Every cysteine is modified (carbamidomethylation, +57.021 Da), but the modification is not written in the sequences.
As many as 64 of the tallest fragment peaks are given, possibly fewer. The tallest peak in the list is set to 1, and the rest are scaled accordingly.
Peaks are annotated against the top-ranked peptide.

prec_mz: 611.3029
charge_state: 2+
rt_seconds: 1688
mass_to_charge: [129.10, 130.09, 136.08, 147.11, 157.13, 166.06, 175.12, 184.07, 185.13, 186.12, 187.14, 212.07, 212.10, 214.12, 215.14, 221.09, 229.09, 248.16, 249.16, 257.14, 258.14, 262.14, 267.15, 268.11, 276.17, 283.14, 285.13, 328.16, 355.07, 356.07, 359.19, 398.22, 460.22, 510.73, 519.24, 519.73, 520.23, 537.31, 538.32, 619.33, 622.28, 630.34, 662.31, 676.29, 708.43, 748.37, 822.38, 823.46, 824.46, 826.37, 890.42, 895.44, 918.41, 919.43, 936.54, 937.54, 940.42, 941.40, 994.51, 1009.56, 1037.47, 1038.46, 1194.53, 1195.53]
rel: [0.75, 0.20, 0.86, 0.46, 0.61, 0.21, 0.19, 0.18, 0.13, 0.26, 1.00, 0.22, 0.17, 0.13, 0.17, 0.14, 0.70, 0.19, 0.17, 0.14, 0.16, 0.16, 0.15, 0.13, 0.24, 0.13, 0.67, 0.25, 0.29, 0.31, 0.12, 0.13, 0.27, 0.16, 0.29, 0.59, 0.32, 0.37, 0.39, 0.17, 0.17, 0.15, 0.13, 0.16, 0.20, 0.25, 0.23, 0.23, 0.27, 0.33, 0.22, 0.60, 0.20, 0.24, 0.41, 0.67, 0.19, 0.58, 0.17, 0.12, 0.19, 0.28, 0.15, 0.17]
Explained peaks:
- y1+ +K, 147.11
- y2+ +D, 262.14
- y5+ +SSW, 622.28
- y7+ +GF, 826.37
- y8+ +N, 940.42
- y9+ +P, 1037.47
- y9++, 519.24
- b2+ +AI, 185.13
- y1-H2O+, 129.10
- y1-NH3+, 130.09
- y9-NH3++, 510.73
- a2+, 157.13
Possible peptides:
  AIPNGFSSWDK: 99%
Mods: none
Mass error: +7.1 ppm
Share of listed intensity explained: 20%
Bond coverage: 6 of 10
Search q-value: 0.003
Order not shown by the fragments: A1-I2, G5-F6, S7-W9

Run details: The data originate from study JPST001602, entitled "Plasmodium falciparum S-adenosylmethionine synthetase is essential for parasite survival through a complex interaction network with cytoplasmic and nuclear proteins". Recorded for this sample: organism: Plasmodium falciparum; strain: NF54; extract: streptavidin pull-down of biotinylated proteins; method: nanoLC-MS/MS Orbitrap Exploris 480 DDA positive mode. Protease: trypsin. Fragmentation: HCD.